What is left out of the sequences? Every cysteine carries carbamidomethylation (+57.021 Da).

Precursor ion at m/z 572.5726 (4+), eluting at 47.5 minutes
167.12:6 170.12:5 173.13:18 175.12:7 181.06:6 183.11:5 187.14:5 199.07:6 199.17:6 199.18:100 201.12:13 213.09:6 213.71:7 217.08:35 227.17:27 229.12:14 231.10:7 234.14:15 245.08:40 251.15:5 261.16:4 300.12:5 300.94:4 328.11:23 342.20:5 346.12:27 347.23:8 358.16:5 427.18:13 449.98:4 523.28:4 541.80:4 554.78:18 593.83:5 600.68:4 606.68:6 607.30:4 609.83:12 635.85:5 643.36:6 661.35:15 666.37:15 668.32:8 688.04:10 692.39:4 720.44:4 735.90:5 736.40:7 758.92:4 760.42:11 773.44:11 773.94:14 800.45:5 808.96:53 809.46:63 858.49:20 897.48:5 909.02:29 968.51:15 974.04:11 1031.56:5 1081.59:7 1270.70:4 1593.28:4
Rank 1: ILDETVAK[hydroxyisobutyryl]LHLAHVNAELSK (confidence 0.90)
Modified residues: hydroxyisobutyrylation on K8
Theoretical neutral mass: 2286.2583 Da
Precursor error: +1.3 ppm
Observed mass: 2286.261 Da
Order not fixed by the main ion series: N15-E17, S19-K20
Peaks accounted for: 173.13 (internal TV-CO) | 183.11 (internal TV-H2O) | 199.18 (a2) | 201.12 (internal TV) | 213.09 (internal ET-H2O) | 217.08 (internal DE-CO) | 227.17 (b2) | 229.12 (internal LD) | 231.10 (internal ET) | 234.14 (y2) | 245.08 (internal DE) | 251.15 (internal LH) | 328.11 (internal DET-H2O) | 342.20 (b3) | 346.12 (internal DET) | 347.23 (y3) | 358.16 (internal LDE) | 609.83 (y11 2+) | 661.35 (y6) | 666.37 (y12 2+) | 760.42 (y7) | 773.44 (y13 2+) | 773.94 (y13 2+ 13C) | 800.45 (y14-NH3 2+) | 808.96 (y14 2+) | 809.46 (y14 2+ 13C) | 858.49 (y15 2+) | 897.48 (y8) | 909.02 (y16 2+) | 968.51 (y9) | 1081.59 (y10)

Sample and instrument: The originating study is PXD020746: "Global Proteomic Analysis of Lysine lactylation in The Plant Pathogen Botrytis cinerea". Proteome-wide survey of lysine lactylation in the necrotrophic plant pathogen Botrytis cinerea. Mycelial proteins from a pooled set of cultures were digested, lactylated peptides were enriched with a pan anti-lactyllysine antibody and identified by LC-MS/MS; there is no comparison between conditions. Experimental condition: organism: Botrytis cinerea; strain: B05.10; material: mycelium; genotype: wild type; medium: YEPD; extract: anti-lactyllysine enriched tryptic peptides. The enzyme used for digestion was trypsin. Spectra from Q Exactive HF, fragmentation method HCD.